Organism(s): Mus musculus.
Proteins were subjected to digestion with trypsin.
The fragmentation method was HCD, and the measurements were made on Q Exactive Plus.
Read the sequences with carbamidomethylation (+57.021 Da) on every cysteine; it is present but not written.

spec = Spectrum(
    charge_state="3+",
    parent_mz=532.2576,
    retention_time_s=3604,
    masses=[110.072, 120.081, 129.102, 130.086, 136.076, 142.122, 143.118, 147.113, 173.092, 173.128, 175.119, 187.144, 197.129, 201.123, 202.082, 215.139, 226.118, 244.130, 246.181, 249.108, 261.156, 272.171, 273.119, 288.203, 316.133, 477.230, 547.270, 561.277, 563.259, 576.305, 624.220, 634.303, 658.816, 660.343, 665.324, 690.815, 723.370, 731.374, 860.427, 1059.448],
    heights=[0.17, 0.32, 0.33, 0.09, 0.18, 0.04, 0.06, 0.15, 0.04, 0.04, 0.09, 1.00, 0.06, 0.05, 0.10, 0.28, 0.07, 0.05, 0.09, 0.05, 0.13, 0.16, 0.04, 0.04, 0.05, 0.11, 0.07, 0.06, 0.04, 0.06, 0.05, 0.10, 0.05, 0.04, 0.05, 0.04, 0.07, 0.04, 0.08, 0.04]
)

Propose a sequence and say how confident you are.
- TLSNATM[+15.9949]HFVSENK [high, 99%]

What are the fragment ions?
187.144 → a2
129.102 → y1-H2O
120.081 → imm(F)
215.139 → b2
110.072 → imm(H)
147.113 → y1
261.156 → y2
477.230 → y4
202.082 → internal SN
130.086 → y1-NH3
860.427 → y7
723.370 → y6
197.129 → b2-H2O
576.305 → y5
201.123 → internal LS
244.130 → y2-NH3
658.816 → y12-CH4SO++
690.815 → y12++
273.119 → internal SNA
173.128 → internal LS-CO
173.092 → internal AT

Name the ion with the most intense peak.
The peak at m/z 187.144 comes from a2, that is, the first 2 residues (TL), charge 1+, minus CO.

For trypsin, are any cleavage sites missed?
Zero missed sites.

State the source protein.
CYFIP-related Rac1 interactor A (Cyria, Q8BHZ0), residues 199 to 212.

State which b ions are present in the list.
b2.